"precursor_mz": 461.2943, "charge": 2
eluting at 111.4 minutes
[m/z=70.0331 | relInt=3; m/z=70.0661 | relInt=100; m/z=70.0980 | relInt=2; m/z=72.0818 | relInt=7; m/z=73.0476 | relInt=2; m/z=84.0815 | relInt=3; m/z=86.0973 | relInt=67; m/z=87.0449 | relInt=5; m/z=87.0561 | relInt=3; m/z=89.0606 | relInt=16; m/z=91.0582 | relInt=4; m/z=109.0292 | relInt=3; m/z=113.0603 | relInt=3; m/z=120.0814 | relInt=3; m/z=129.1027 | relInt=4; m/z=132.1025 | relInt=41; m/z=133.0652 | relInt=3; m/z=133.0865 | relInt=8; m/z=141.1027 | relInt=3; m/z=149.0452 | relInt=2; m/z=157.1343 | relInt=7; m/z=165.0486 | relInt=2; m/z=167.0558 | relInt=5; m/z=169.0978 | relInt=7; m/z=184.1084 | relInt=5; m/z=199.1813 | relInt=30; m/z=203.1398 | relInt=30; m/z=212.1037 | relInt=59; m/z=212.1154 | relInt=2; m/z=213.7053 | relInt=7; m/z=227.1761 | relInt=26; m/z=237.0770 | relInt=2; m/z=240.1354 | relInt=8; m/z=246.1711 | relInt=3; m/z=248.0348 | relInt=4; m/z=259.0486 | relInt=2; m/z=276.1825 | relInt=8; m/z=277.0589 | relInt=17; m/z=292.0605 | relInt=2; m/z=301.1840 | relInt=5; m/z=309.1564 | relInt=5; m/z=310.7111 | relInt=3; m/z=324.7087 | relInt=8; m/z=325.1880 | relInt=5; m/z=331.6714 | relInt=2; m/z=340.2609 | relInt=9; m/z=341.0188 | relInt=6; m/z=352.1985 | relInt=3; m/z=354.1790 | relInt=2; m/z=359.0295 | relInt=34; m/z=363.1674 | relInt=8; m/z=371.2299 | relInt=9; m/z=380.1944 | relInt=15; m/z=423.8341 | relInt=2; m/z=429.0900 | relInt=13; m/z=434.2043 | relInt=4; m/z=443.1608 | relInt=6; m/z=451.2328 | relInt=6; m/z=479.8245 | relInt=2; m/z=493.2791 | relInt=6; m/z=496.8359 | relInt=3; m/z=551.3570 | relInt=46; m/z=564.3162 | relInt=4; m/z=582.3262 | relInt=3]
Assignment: IIIPNPAAL
Estimated confidence: good, 95%
Modifications: none | Chemical formula: C44H76N10O11 | Error: +4.9 ppm | Bonds covered: 5 of 8 | Protein: Zinc finger protein GLIS2 (GLIS2, Q9BZE0) | Position in protein: 353-361 | Taxon: Homo sapiens
Ions assigned: 132.1025 = y1 | 203.1398 = y2 | 371.2299 = y4 | 582.3262 = y6 | 227.1761 = b2 | 340.2609 = b3 | 551.3570 = b5 | 199.1813 = a2 | 141.1027 = int. PA-CO | 169.0978 = int. PA | 184.1084 = int. PN-CO | 212.1037 = int. PN | 240.1354 = int. PAA | 309.1564 = int. PNP | 325.1880 = int. IPN | 354.1790 = int. NPAA | 380.1944 = int. PNPA | 451.2328 = int. PNPAA | 70.0661 = immonium P | 86.0973 = immonium L/I | 87.0561 = immonium N

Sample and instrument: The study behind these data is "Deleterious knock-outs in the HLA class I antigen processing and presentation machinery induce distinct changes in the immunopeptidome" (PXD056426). Organism(s): Homo sapiens. Recorded for this sample: strain: HAP1; material: cultured cells; extract: HLA class I immunopeptides (W6/32 immunoprecipitation). There was no protease digestion in this experiment. MS/MS on Q Exactive HF, fragmentation by HCD.